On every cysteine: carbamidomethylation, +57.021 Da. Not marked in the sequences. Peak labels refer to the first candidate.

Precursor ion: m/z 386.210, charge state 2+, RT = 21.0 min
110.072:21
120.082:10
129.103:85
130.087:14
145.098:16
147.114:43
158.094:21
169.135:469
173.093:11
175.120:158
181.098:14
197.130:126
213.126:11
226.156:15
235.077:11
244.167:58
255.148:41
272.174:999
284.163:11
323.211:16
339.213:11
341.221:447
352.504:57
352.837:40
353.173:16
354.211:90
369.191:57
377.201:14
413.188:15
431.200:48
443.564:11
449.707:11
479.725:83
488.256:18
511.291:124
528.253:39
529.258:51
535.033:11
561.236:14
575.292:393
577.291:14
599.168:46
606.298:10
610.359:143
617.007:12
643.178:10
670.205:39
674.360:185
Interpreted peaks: 129.103 y1-H2O, 130.087 y1-NH3, 147.114 y1, 169.135 a2, 197.130 b2, 226.156 y2-H2O, 235.077 internal SM(ox), 244.167 y2, 284.163 b3, 323.211 y3-H2O, 341.221 y3, 354.211 parent-CH4SO++, 377.201 parent-H2O++, 413.188 b4-H2O, 431.200 b4, 488.256 y4, 511.291 y5-CH4SO, 528.253 b5, 575.292 y5, 610.359 y6-CH4SO, 674.360 y6
Potential peptides:
  PVSM(ox)PPK: 99%
Modifications: oxidation on M4
Elemental formula: C34H58N8O10S
Calculated monoisotopic mass: 770.3997 Da
Bonds covered: 6 of 6
Organism: Homo sapiens
Residues the ladder does not order: none

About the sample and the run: Sample organism: Homo sapiens. Fragmentation by HCD.